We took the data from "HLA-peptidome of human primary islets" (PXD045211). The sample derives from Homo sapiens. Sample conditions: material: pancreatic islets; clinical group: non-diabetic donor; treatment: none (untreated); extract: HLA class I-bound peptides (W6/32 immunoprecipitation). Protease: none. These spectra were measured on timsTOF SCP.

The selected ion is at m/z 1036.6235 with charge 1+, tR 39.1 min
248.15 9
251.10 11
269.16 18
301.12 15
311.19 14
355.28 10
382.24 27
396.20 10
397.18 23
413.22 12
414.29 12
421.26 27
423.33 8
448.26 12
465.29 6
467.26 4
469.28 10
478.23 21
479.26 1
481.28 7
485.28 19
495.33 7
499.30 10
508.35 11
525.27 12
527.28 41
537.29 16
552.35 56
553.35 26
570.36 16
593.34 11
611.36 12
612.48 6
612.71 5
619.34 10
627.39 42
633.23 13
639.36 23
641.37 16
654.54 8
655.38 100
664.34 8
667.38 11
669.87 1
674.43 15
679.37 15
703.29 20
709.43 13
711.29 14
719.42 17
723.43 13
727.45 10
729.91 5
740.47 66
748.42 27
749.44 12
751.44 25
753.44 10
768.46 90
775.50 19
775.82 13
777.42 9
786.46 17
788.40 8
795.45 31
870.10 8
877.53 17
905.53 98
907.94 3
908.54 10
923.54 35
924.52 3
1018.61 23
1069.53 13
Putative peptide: KLQDGLLHI 99%
Mods: none | Calculated monoisotopic mass: 1035.6077 Da | Mass error: +8.2 ppm | Source protein: Metalloproteinase inhibitor 1 (TIMP1, P01033) | Observed mass: 1035.616 Da
Assigned peaks:
269.16 → y2
382.24 → y3
495.33 → y4
552.35 → y5
667.38 → y6
795.45 → y7
908.54 → y8
485.28 → b4
655.38 → b6
768.46 → b7
905.53 → b8
777.42 → y7-H2O
467.26 → b4-H2O
525.27 → b5-NH3
751.44 → b7-NH3
627.39 → a6
740.47 → a7
877.53 → a8
1018.61 → parent-H2O
421.26 → internal GLLH